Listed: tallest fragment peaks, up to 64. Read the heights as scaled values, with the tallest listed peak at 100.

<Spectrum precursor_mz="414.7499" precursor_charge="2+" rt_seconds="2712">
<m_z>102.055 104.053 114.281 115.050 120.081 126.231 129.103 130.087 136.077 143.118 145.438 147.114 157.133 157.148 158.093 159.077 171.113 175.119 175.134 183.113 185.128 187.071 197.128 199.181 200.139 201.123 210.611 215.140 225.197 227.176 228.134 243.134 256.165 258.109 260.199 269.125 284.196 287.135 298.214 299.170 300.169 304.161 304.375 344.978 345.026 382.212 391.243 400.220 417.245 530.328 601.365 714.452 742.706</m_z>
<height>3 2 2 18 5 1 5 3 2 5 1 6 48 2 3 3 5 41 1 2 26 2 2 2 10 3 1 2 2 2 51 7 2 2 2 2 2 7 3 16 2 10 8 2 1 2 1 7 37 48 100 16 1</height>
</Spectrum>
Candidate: (carb)-ALAILER
Estimated confidence: uncertain
Other candidates: (carb)-ALALLER (outside chance)
The sequence fits with Ile and with Leu.
Peak assignments for the leading candidate:
- 102.055: immonium E
- 115.050: b1
- 157.133: internal LA-CO
- 158.093: y1-NH3
- 175.119: y1
- 185.128: internal LA
- 199.181: internal IL-CO
- 200.139: a2
- 215.140: internal LE-CO
- 227.176: internal IL
- 228.134: b2
- 243.134: internal LE
- 287.135: y2-NH3
- 298.214: internal LAI
- 299.170: b3
- 304.161: y2
- 400.220: y3-NH3
- 417.245: y3
- 530.328: y4
- 601.365: y5
- 714.452: y6

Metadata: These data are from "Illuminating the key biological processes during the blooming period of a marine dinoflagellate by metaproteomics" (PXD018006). Species: Prorocentrum donghaiense. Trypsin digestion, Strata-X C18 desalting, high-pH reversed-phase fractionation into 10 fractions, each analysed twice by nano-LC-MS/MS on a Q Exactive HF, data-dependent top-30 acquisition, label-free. Recorded for this sample: material: cells (field phytoplankton); setting: coastal sea, dinoflagellate bloom area; extract: tryptic peptides, high-pH reversed-phase fraction. Enzymatic digestion was performed using trypsin. Acquisition details: instrument Q Exactive HF, fragmentation HCD.